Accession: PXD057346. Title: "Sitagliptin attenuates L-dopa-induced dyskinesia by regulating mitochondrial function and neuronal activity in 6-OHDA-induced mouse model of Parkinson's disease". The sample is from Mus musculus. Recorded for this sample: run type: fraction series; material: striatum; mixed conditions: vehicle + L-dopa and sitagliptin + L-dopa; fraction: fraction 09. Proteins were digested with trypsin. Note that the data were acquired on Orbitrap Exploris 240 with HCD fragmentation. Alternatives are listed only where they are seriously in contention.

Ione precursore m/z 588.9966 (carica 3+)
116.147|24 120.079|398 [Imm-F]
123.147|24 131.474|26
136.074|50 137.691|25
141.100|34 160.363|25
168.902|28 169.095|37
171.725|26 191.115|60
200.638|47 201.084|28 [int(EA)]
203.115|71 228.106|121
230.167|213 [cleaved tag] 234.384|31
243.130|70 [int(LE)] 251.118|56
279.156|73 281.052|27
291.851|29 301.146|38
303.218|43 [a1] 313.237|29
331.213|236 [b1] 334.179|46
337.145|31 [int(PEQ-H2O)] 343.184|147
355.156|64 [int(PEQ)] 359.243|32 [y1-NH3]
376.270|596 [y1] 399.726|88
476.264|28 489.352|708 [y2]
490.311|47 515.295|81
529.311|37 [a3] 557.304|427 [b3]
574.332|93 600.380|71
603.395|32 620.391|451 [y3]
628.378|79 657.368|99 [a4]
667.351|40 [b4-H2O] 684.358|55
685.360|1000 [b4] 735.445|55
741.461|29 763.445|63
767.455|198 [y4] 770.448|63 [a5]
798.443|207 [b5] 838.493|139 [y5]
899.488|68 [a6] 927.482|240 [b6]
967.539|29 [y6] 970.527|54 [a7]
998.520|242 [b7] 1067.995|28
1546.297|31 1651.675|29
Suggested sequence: (tmt)-TPEQLEAFMLK(tmt)
Chance of being right: 0.99
Modified residues: a TMT 6/10/11-plex tag on the N-terminus and a TMT 6/10/11-plex tag on K11
Formula: C75[13C]8H135N15[15N]2O22S
Error: -12.3 ppm
Bond coverage: 9 of 10
Order taken from the database: P2-E3